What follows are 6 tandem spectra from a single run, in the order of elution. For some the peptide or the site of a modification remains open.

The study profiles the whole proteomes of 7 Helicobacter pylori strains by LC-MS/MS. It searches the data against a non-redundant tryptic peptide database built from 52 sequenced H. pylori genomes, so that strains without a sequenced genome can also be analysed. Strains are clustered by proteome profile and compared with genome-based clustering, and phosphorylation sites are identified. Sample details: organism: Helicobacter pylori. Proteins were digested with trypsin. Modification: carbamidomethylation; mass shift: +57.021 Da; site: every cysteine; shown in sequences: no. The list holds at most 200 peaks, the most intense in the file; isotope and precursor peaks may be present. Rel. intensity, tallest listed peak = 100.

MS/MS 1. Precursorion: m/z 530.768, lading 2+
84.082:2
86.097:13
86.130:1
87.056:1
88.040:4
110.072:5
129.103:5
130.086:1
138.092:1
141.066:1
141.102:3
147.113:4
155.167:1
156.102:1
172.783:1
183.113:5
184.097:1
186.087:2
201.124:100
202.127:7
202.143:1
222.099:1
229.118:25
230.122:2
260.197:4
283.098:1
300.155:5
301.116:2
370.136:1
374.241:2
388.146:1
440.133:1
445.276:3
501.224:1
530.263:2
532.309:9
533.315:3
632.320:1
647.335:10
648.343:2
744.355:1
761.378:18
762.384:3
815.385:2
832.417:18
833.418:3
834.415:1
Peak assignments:
ion	m/z
imm(K-NH3)	84.082
imm(L/I)	86.097
imm(N)	87.056
a1	88.040
y1-H2O	129.103
y1-NH3	130.086
y1	147.113
internal-AN	186.087
a2	201.124
a2 isotope	202.127
b2	229.118
b2 isotope	230.122
y2	260.197
b3	300.155
internal-AND	301.116
y3	374.241
internal-ANDS	388.146
y4	445.276
y6	647.335
y6 isotope	648.343
y7-NH3	744.355
y7	761.378
y7 isotope	762.384
y8-NH3	815.385
y8	832.417
y8 isotope	833.418
y8 2nd isotope	834.415
Sequence: DLANDSANLK, probability 99%
Molecular formula: C43H73N13O18
Monoisotopic mass: 1059.5197 Da
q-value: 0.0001

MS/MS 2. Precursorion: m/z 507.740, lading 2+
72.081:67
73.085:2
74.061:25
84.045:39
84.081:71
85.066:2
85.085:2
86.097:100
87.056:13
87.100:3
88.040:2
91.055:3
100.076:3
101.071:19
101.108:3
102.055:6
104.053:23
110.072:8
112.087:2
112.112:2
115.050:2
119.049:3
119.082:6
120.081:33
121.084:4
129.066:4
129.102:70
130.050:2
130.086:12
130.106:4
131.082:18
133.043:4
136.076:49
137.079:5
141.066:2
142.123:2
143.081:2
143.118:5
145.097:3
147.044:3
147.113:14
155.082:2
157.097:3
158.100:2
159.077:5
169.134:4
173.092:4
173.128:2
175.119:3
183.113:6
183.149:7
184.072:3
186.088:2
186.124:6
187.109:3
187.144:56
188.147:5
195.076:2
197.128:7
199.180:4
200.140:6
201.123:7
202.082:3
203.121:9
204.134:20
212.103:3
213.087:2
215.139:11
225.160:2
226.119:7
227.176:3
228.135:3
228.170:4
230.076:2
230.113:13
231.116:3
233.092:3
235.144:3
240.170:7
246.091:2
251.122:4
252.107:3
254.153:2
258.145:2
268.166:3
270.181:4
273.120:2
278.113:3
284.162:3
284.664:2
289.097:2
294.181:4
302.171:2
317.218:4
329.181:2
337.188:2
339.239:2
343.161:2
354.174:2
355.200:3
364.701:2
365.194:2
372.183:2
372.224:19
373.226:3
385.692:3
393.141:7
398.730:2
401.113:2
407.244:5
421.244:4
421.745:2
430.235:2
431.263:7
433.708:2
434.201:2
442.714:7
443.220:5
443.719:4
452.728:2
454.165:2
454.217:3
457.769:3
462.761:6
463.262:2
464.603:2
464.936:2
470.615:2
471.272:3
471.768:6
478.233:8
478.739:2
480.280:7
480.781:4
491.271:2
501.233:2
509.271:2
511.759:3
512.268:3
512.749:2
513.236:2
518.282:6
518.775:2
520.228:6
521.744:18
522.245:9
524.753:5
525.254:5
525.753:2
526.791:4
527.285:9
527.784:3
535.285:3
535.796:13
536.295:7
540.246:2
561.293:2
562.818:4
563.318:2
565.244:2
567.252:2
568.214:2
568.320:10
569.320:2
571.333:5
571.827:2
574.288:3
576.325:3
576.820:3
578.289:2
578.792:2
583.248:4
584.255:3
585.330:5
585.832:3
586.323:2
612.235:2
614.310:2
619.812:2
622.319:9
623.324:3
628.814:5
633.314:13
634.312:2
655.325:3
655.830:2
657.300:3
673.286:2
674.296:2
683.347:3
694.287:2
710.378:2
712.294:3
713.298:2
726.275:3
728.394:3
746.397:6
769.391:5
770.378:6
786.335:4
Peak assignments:
ion	m/z
imm(Q-NH3)	84.045
imm(K-NH3)	84.081
imm(K-NH3) isotope	85.085
a2	87.056
imm(Q)	101.071
imm(K)	101.108
imm(M)	104.053
b2	115.050
imm(F)	120.081
imm(F) isotope	121.084
y1-H2O	129.102
y1-NH3	130.086
y1-H2O isotope	130.106
imm(Y)	136.076
imm(Y) isotope	137.079
y1	147.113
b3	246.091
y2-NH3	258.145
y3-NH3	355.200
y3	372.224
y3 isotope	373.226
y4	535.285
y5	622.319
y5 isotope	623.324
y6	769.391
Sequence: GGMFSYPQK, probability 99%
Molecular formula: C46H67N11O13S
Monoisotopic mass: 1013.4641 Da
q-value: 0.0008
Another precursor seems to contribute: GVILINCAR/2 at m/z 508.29, with b2 157.097, y1 175.119, b3 270.181, y4 520.228, y5 633.314, y6 746.397

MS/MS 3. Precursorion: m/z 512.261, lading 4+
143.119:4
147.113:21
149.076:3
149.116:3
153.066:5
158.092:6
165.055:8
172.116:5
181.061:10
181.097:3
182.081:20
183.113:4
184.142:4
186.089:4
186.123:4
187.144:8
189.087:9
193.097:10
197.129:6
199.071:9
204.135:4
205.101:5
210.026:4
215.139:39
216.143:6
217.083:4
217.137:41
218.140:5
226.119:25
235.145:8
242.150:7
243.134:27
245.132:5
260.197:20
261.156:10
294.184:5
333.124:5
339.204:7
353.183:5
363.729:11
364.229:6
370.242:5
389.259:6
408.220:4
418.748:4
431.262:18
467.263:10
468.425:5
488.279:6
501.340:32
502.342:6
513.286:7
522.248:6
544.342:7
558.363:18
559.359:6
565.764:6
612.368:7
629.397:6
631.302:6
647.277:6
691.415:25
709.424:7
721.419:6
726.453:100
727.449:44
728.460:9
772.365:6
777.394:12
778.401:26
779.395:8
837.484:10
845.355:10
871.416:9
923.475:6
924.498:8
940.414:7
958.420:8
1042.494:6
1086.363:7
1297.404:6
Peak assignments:
ion	m/z
y1	147.113
a2	215.139
a2 isotope	216.143
b2	243.134
y2	260.197
internal-PQL	339.204
y6^2	363.729
y6^2 isotope	364.229
y3-H2O	370.242
internal-QPQL	467.263
y4	501.340
y4 isotope	502.342
y5-NH3	612.368
y5	629.397
y6-NH3	709.424
y6	726.453
y7-NH3	837.484
b9-H2O	958.420
Sequence: IEGYHTSTSESQPQLQLK, probability 90%
Molecular formula: C88H140N24O32
Monoisotopic mass: 2045.0065 Da
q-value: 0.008

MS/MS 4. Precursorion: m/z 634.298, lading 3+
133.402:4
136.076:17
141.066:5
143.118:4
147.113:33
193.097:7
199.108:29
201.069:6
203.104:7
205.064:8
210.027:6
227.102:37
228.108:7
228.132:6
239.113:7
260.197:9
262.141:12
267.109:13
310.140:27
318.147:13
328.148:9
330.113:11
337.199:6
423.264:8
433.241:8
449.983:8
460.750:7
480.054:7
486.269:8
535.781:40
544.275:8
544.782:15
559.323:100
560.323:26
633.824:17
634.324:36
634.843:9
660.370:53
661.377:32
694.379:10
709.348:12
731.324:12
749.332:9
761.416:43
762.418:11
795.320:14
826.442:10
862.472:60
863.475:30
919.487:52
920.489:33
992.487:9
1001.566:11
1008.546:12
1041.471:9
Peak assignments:
ion	m/z
imm(Y)	136.076
a2	143.118
y1	147.113
internal-PE-CO	199.108
internal-TT	203.104
internal-GM(+15.99)	205.064
internal-PE	227.102
internal-PE isotope	228.108
y2	260.197
internal-PET-H2O	310.140
b3	318.147
internal-PET	328.148
y11-H2O^2	535.781
y11^2	544.782
y6	559.323
y6 isotope	560.323
y7	660.370
y7 isotope	661.377
b8-CH4SO	749.332
y8	761.416
y8 isotope	762.418
b8-H2O	795.320
y9	862.472
y9 isotope	863.475
Sequence: IGM(+15.99)MGYGSPETTTGGNALK, probability 80% or IGMM(+15.99)GYGSPETTTGGNALK, probability 5%
Same sequence; the site is what is uncertain.

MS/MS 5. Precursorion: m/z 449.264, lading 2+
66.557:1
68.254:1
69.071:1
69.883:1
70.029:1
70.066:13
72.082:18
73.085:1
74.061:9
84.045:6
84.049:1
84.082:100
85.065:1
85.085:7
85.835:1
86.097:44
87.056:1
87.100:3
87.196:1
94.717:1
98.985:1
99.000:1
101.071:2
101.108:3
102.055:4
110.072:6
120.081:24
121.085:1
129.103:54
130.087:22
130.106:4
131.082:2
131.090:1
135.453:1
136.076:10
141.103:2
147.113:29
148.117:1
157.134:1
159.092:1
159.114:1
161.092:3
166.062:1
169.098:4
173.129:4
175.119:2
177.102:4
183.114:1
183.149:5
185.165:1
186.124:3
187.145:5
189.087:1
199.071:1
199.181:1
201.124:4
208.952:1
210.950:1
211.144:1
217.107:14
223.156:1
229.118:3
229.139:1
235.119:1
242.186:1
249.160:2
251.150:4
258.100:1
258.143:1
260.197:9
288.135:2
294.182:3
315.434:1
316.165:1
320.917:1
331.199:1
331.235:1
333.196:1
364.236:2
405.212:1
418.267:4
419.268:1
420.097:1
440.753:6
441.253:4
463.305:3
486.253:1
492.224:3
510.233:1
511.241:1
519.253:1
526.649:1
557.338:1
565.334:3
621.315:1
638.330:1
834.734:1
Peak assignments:
ion	m/z
imm(K-NH3)	84.082
imm(K-NH3) isotope	85.085
imm(L/I)	86.097
imm(L/I) isotope	87.100
a1	101.108
imm(F)	120.081
imm(F) isotope	121.085
y1-H2O	129.103
y1-NH3	130.087
y1-H2O isotope	130.106
y1-NH3 isotope	131.090
y1	147.113
y1 isotope	148.117
b2-NH3	169.098
b2	186.124
y4-NH3^2	201.124
y2-H2O	242.186
y2	260.197
b3-NH3	316.165
y3	331.235
b3	333.196
y4	418.267
y4 isotope	419.268
prec-NH3^2	440.753
prec-NH3^2 isotope	441.253
y5	565.334
b6	638.330
Sequence: KGFFSALK, probability 99%
Molecular formula: C44H68N10O10
Monoisotopic mass: 896.5120 Da
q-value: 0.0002
Another precursor seems to contribute: HLLVFSENETR/3 at m/z 448.90, with y1 175.119, b2 251.150, b3 364.236, y3 405.212, b4 463.305, y4 519.253

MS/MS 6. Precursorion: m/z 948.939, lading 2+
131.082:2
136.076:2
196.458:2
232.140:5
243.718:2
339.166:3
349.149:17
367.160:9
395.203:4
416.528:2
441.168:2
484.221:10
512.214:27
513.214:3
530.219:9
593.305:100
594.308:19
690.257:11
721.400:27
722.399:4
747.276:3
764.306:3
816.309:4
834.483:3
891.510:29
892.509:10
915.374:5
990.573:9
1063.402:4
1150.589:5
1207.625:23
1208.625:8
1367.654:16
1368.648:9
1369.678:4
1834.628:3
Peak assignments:
ion	m/z
imm(Y)	136.076
y2	232.140
a4	339.166
b4-H2O	349.149
b4	367.160
y3	395.203
b5-H2O	512.214
b5-H2O isotope	513.214
b5	530.219
y5	593.305
y5 isotope	594.308
b6	690.257
y6	721.400
y6 isotope	722.399
b7	747.276
y7	834.483
y8	891.510
y8 isotope	892.509
y9	990.573
b10	1063.402
y10	1150.589
y11	1207.625
y11 isotope	1208.625
y12	1367.654
y12 isotope	1368.648
Sequence: (-17.03)-QPASYCGCVGLKPTYGR, probability 99%
Molecular formula: C82H125N23O25S2
Monoisotopic mass: 1895.8658 Da
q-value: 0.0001